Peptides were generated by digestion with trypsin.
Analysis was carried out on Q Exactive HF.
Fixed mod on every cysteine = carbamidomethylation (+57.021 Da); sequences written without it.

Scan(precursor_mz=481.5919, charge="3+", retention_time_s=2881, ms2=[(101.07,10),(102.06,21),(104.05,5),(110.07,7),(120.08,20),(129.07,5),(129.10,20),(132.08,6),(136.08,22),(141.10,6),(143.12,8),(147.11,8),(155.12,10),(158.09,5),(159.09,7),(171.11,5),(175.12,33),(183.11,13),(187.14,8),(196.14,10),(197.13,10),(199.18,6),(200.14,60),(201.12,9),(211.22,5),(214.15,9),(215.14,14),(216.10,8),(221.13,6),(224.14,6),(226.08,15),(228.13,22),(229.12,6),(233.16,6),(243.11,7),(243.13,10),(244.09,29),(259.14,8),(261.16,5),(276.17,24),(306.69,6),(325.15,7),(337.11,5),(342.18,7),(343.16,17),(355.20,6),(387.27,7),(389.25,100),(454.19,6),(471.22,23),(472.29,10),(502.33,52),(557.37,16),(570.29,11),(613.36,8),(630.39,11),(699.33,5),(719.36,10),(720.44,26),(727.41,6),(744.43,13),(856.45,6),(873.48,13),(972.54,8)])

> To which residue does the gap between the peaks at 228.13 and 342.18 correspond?
The match is asparagine (N): gap 114.05, residue mass 114.04.

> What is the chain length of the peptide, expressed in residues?
12 residues long.

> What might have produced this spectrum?
NINEVENQILTR (prob. 99%)

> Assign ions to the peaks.
- Q immonium, 101.07
- E immonium, 102.06
- y1-NH3+, 158.09
- y1+, 175.12
- internal-LT-CO, 187.14
- internal-LT-H2O, 197.13
- a2+, 200.14
- internal-EV-CO, 201.12
- internal-LT, 215.14
- internal-NE-CO, 216.10
- internal-NE-H2O, 226.08
- b2+, 228.13
- internal-EV, 229.12
- internal-NQ, 243.11
- internal-NE, 244.09
- y2-NH3+, 259.14
- y2+, 276.17
- y5-H2O++, 306.69
- b3-NH3+, 325.15
- b3+, 342.18
- internal-NEV, 343.16
- y3+, 389.25
- b4-NH3+, 454.19
- b4+, 471.22
- y4+, 502.33
- b5+, 570.29
- y5-NH3+, 613.36
- y5+, 630.39
- b6+, 699.33
- y6-NH3+, 727.41
- y6+, 744.43
- y7-NH3+, 856.45
- y7+, 873.48
- y8+, 972.54

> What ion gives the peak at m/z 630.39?
m/z 630.39 = y5+; the last 5 residues (QILTR), charge 1+.

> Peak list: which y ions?
y1, y2, y3, y4, y5, y6, y7 and y8.

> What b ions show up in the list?
b2, b3, b4, b5 and b6.